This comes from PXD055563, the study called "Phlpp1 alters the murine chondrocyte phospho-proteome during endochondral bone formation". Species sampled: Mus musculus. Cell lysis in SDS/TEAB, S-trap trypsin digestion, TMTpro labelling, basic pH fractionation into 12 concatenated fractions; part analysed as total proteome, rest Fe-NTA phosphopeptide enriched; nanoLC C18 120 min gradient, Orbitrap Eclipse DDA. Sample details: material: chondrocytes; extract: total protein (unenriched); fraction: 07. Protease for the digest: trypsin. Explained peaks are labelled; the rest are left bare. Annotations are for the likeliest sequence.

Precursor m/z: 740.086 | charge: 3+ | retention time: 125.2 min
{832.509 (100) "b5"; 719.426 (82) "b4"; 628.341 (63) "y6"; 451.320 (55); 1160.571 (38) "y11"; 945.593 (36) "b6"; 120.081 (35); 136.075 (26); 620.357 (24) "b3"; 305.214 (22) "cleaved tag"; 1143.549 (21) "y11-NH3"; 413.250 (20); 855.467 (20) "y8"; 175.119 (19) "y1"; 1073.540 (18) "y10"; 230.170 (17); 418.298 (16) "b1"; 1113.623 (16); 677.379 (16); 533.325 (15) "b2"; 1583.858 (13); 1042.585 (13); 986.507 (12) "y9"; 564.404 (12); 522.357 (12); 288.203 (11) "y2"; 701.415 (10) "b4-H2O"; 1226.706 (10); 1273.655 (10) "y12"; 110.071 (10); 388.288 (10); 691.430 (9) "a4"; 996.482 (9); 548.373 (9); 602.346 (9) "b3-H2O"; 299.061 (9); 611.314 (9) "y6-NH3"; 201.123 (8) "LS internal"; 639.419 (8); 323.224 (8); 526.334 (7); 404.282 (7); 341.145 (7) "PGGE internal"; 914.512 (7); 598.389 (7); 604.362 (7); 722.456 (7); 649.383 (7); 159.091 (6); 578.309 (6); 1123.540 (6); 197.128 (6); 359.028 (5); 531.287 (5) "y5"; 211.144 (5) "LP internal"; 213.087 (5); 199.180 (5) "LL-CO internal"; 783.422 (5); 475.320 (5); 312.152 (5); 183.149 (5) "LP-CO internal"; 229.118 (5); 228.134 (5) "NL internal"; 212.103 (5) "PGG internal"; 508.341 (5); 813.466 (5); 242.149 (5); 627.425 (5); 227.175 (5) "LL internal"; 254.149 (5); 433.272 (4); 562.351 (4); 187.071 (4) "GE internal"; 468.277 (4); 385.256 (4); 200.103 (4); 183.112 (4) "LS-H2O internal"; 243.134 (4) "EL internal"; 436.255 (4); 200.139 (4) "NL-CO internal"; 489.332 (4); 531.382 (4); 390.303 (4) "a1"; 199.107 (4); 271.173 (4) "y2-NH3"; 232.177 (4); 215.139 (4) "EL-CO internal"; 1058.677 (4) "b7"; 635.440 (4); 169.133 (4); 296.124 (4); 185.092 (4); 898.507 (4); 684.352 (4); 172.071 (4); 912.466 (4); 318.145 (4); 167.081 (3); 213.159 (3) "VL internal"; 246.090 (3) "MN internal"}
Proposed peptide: (tmtpro)-LDSVLLLSSMNLPGGELR 0.99
Modified residues: a TMTpro tag on the N-terminus; Chemical formula: C91[13C]7H169N23[15N]2O30S; Monoisotopic mass: 2217.2363 Da; Explained intensity: 55%; From protein: Exosome complex component RRP4 (Exosc2, Q8VBV3); Position in protein: 104-121; Measured neutral mass: 2217.236 Da